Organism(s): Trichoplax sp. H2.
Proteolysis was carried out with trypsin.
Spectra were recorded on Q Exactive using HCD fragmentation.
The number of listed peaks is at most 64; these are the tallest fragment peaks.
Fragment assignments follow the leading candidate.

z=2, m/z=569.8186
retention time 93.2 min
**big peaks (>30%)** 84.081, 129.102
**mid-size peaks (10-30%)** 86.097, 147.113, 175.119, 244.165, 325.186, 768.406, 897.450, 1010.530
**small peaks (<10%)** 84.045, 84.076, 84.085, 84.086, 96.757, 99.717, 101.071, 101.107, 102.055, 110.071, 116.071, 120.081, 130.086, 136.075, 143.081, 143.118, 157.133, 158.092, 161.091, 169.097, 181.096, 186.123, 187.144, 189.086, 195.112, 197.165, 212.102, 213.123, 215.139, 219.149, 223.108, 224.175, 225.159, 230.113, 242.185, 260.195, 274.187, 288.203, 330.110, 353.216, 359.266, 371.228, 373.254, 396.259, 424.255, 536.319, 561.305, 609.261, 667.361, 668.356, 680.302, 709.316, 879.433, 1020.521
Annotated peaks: y1 +R = 175.119, y2 +V = 274.187, y3 +V = 373.254, y4 +Y = 536.319, y5 +M = 667.361, y6 +T = 768.406, y7 +E = 897.450, y8 +L = 1010.530, b2 +KL = 242.185, b3 +E = 371.228, y1-NH3 = 158.092, y7-H2O = 879.433, b2-H2O = 224.175, b2-NH3 = 225.159, b3-H2O = 353.216, a1 = 101.107, parent-NH3^2 = 561.305, immonium E-H2O = 84.045, immonium K-NH3 = 84.081, immonium L/I = 86.097, immonium E = 102.055, immonium Y = 136.075
Interpretation: KLETMYVVR
Est. probability: 99%
Calculated mass: 1137.6216 Da; Error: +0.9 ppm; Explained intensity: 48%; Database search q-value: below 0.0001; Protein: MAGUK p55 subfamily member 2 (TRIADDRAFT_63748, B3RRY4); Protein positions: 331-339; Measured neutral mass: 1137.623 Da; Order taken from the database: none